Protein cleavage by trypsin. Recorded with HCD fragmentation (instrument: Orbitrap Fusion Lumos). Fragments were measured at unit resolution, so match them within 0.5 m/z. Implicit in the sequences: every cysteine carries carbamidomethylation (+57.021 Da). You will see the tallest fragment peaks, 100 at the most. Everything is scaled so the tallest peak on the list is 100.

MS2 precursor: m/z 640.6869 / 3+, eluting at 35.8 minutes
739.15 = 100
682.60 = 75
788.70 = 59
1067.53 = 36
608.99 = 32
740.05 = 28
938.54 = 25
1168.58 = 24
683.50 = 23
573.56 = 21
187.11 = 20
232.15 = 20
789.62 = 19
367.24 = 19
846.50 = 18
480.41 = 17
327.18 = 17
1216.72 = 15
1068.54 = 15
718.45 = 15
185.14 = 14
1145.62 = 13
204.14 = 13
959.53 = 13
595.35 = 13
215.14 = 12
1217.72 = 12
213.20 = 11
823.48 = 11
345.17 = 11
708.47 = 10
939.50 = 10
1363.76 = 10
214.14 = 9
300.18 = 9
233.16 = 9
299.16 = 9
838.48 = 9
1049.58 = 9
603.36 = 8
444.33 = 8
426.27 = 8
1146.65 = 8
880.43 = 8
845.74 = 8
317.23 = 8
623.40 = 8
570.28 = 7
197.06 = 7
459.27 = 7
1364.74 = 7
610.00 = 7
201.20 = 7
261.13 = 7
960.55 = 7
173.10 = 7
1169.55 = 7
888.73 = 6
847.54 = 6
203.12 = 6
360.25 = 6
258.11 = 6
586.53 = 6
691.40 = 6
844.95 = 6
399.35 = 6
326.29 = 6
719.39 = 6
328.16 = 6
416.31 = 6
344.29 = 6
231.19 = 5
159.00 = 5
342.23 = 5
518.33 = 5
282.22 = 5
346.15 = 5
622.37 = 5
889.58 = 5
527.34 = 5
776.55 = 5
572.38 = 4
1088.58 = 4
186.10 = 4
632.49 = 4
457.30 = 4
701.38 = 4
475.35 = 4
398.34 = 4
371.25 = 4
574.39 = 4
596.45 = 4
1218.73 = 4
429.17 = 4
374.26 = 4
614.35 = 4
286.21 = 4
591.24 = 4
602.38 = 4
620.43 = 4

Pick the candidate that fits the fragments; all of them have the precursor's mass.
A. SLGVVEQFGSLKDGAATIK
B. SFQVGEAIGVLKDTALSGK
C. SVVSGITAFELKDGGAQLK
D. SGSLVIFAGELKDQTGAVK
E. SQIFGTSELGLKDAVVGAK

D
b and y ions matched in the spectrum: 4 for A, 9 for B, 6 for C, 23 for D and 2 for E.

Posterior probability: 99%
Ion assignments: y14(2+) at 739.15 | y13(2+) at 682.60 | y15(2+) at 788.70 | y12(2+) at 608.99 | y11(2+) at 573.56 | b3 at 232.15 | y8 at 846.50 | y9(2+) at 480.41 | b4-18 at 327.18 | y12 at 1216.72 | y7 at 718.45 | y11 at 1145.62 | a3 at 204.14 | y9 at 959.53 | y12 M+1 at 1217.72 | b4 at 345.17 | y13 at 1363.76 | y3-17 at 300.18 | y3-18 at 299.16 | y6 at 603.36 | b5 at 444.33 | b5-18 at 426.27 | y11 M+1 at 1146.65 | y3 at 317.23 | y13 M+1 at 1364.74 | y9 M+1 at 960.55 | y17(2+) at 888.73 | y8 M+1 at 847.54 | y16(2+) at 844.95 | y7 M+1 at 719.39 | y10 at 1088.58 | y5-18 at 457.30 | y7-17 at 701.38 | y5 at 475.35 | y4 at 374.26